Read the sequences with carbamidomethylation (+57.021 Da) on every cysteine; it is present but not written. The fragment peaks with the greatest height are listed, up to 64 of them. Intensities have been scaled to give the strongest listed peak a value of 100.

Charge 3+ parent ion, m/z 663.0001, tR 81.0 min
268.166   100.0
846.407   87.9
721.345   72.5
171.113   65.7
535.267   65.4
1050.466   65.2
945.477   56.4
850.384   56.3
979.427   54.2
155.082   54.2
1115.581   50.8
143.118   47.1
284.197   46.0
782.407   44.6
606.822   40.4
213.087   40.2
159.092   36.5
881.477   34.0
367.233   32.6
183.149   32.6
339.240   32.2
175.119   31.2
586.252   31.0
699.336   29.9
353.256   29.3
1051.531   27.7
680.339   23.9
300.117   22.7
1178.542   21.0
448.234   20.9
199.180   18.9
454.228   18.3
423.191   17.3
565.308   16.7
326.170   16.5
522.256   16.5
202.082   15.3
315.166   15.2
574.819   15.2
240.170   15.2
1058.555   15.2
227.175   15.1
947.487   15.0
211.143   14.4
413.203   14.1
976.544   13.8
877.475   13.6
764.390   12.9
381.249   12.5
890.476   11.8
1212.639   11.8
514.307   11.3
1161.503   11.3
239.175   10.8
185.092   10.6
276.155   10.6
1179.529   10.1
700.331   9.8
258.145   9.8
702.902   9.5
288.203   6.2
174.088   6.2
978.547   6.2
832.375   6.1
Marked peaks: [(143.118, "a2"), (159.092, "imm. W"), (171.113, "b2"), (175.119, "y1"), (284.197, "b3"), (288.203, "y2"), (300.117, "internal SPD"), (326.170, "internal PDL"), (413.203, "internal LSPD"), (448.234, "y3"), (454.228, "internal PDLQ"), (535.267, "y4"), (721.345, "y5"), (832.375, "y6-H2O"), (850.384, "y6"), (979.427, "y7"), (1050.466, "y8"), (1161.503, "y9-NH3")]
Top candidate: AVLLSPDLQAEEWSCLR
Estimated confidence: very likely
Mods: only the fixed ones
Theoretical neutral mass: 1985.9881 Da
Intensity explained: 37%
Bonds covered: 10 of 16
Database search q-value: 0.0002
Protein's organism: Homo sapiens
Observed mass: 1985.978 Da
Order taken from the database: A1-V2, L4-Q9
Probable co-eluting peptide: LPGLVFLYM(+15.99)EK, charge 2, m/z 663.36; its peaks: b2 211.143, b3 268.166, y2 276.155, b4 381.249, y3 423.191, y4 586.252, y5 699.336, y6 846.407, y7 945.477, y8 1058.555, y9 1115.581, y10 1212.639

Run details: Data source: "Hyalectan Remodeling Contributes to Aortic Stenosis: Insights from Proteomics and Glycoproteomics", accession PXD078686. The sample derives from Homo sapiens. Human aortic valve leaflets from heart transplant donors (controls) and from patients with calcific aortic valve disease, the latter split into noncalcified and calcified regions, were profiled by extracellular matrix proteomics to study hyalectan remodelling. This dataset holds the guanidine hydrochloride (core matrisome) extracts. Proteins were subjected to digestion with trypsin. Which instrument and fragmentation? Q Exactive HF and HCD.